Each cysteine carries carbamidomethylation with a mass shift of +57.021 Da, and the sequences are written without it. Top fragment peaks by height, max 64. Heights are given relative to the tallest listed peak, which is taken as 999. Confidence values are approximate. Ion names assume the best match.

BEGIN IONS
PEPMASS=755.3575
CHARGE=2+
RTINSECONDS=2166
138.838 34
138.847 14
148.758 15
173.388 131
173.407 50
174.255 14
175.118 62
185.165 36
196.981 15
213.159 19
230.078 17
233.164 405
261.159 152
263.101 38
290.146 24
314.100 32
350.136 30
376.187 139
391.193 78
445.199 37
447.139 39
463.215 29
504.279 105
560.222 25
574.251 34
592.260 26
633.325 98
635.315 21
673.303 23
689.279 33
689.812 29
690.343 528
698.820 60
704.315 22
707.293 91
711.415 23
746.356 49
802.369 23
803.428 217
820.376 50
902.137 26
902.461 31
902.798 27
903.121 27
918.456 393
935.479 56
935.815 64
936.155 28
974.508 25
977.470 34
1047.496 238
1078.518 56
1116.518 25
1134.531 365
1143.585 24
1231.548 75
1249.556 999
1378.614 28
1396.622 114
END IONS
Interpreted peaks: [(175.12, "y1"), (233.16, "a2"), (261.16, "b2"), (263.10, "internal-FD"), (290.15, "y2"), (350.14, "internal-FDS"), (376.19, "b3"), (391.19, "y3"), (447.14, "internal-DSED"), (463.22, "b4"), (504.28, "y4"), (574.25, "b5-H2O"), (592.26, "b5"), (633.33, "y5"), (689.28, "b6-H2O"), (689.81, "y12-H2O++"), (690.34, "y6"), (698.82, "y12++"), (707.29, "b6"), (746.36, "precursor-H2O++"), (802.37, "b7-H2O"), (803.43, "y7"), (820.38, "b7"), (918.46, "y8"), (1047.50, "y9"), (1116.52, "y10-H2O"), (1134.53, "y10"), (1231.55, "y11-H2O"), (1249.56, "y11"), (1378.61, "y12-H2O"), (1396.62, "y12")]
Potential peptides:
* LFDSEDLGELTN(deam)R 99%
Mods: deamidation on N12; Calculated monoisotopic mass: 1508.6995 Da; Intensity explained: 83%; Bond coverage: 12 of 12; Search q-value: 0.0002; Protein: NAD-specific glutamate dehydrogenase (gdhB, A0A0D8FYP6); Species: Ferrimicrobium acidiphilum; Neutral mass: 1508.700 Da

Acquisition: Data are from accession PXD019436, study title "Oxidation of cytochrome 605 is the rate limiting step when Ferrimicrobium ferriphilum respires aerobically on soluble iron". Sample: Ferrimicrobium acidiphilum DSM 19497. Experimental condition: run type: fraction series; strain: DSM 19497; material: cells; fraction: basic reverse phase fraction 06. The protein sample was treated with trypsin for digestion. Instrument and fragmentation method: Orbitrap Fusion, HCD.